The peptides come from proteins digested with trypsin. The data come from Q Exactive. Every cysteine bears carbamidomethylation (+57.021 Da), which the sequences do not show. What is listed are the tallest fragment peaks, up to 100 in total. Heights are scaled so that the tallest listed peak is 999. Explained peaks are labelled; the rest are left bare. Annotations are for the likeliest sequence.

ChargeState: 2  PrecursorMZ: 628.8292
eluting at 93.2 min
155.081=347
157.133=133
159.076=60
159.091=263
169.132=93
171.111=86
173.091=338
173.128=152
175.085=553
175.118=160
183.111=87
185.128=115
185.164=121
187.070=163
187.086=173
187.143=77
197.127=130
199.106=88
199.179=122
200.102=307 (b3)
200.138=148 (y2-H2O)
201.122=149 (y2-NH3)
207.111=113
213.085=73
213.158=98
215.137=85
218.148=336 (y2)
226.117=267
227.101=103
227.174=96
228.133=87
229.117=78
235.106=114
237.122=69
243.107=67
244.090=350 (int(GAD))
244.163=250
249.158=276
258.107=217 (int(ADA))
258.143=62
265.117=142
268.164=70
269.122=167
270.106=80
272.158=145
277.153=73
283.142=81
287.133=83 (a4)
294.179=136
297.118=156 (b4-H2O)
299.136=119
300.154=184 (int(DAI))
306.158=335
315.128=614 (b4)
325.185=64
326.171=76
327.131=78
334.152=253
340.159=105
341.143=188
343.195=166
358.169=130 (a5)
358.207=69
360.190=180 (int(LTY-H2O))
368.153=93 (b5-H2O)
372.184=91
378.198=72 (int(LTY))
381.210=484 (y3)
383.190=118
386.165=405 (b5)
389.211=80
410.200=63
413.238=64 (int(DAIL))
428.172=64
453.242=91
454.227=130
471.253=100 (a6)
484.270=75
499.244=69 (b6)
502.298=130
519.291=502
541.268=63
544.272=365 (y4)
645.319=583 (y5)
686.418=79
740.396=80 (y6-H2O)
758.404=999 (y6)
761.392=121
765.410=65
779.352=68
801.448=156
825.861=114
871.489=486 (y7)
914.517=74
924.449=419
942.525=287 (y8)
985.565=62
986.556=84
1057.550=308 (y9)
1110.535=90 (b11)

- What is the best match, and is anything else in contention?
  AGADAILTYYAK
Certainty: 0.99

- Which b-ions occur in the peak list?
  b3, b4, b5, b6 and b11.